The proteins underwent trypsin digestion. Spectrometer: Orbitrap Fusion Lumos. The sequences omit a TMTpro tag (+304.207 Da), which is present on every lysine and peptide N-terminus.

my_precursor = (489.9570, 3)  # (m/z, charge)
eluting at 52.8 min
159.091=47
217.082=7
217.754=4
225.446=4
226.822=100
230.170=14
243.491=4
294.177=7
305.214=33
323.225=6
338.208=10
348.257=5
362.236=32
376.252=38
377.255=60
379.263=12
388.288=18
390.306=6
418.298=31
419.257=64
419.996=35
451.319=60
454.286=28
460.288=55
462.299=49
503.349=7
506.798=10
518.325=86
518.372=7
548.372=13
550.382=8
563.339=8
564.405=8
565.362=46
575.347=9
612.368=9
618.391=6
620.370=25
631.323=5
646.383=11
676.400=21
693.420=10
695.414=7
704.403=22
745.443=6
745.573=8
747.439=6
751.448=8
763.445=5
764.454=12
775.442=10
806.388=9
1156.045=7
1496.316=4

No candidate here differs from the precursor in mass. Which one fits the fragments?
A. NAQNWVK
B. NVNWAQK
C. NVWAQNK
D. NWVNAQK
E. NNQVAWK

C, that is, NVWAQNK. Matching b and y ions: 3 for A, 3 for B, 8 for C, 4 for D and 2 for E.

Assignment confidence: secure, 99%
Annotation: 518.325 = b2, 419.257 = b1, 451.319 = y1, 159.091 = immonium W, 565.362 = y2, 305.214 = tag ion, 704.403 = b3, 764.454 = y4, 775.442 = b4, 693.420 = y3